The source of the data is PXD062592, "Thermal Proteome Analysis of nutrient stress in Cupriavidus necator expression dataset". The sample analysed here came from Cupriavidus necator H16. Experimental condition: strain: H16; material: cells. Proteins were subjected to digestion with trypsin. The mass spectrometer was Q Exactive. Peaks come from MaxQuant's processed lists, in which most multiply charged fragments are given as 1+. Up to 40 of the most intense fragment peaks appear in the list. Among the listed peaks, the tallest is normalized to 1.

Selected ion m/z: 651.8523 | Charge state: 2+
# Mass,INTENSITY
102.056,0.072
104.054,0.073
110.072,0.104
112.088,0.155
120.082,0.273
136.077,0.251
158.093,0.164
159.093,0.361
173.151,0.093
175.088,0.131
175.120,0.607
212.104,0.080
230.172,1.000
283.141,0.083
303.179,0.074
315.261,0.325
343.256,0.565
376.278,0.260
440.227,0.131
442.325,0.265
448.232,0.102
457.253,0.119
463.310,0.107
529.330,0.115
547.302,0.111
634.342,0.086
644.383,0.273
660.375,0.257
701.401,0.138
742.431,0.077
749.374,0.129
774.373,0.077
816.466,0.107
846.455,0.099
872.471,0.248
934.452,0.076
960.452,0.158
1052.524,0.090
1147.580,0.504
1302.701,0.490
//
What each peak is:
175.12	y(1)
457.25	y(4)
774.37	y(6)
960.45	y(7)
343.26	b(1)
529.33	b(2)
660.38	b(3)
846.46	b(4)
158.09	y(1)-NH3
440.23	y(4)-NH3
315.26	a(1)
1302.70	precursor
283.14	internal PNA
104.05	M immonium
112.09	R-NH3 immonium
159.09	W immonium
230.17	cleaved tag
Match: [+229.1629]-LWMWPNAR (98%)
Mods: a TMT 6/10/11-plex tag on the N-terminus; Chemical formula: C59[13C]4H92N15[15N]O12S; Precursor mass error: -0.4 ppm; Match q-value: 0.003; Neutral mass: 1301.690 Da; Order not fixed by the main ion series: P5-A7